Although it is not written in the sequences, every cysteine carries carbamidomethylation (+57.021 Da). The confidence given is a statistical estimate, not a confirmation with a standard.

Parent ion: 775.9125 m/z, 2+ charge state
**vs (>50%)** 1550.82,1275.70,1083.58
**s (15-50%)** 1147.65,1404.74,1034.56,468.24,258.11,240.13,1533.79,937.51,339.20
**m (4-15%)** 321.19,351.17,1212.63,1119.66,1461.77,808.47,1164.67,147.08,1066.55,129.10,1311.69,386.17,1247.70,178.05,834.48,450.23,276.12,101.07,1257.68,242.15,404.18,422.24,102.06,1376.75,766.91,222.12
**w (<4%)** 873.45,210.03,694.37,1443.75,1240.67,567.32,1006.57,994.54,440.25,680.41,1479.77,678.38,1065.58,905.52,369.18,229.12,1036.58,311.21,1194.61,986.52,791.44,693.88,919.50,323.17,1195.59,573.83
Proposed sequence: (pyro)-QKVEPLRAELQEGA
Reliability: confident
Formula: C67H111N19O23 | Monoisotopic mass: 1549.8100 Da | Precursor error: +0.3 ppm | Bonds covered: 12 of 13 | Protein match: Apolipoprotein A-I (APOA1, P02647) | Residues: 141-154 | Order taken from the database: Q1-K2
Interpreted peaks:
Q immonium 101.07
E immonium 102.06
y2 147.08
b2-H2O 222.12
int VE 229.12
b2 240.13
int LQ 242.15
y3-H2O 258.11
y3 276.12
a3 311.21
b3-H2O 321.19
b3 339.20
y4-H2O 386.17
y4 404.18
a4 440.25
b4-H2O 450.23
b4 468.24
int PLRAE 567.32
b6 678.38
int PLRAEL 680.41
b12-H2O^2 693.88
b12-NH3^2 694.37
parent-H2O^2 766.91
b7 834.48
y8 873.45
b8 905.52
y9 986.52
a9 1006.57
b9 1034.56
y10-H2O 1065.58
y10-NH3 1066.55
y10 1083.58
a10 1119.66
b10 1147.65
y11-H2O 1194.61
y11-NH3 1195.59
y11 1212.63
a11 1247.70
b11 1275.70
y12 1311.69
a12 1376.75
b12 1404.74
b13-H2O 1443.75
b13 1461.77
parent 1550.82

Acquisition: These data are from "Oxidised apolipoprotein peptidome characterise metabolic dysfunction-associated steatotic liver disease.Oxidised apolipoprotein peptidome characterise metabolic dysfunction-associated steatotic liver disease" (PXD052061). Sampled organism(s): Homo sapiens. Conditions of this sample: material: serum. Protease: none. Analysis was carried out on Q Exactive.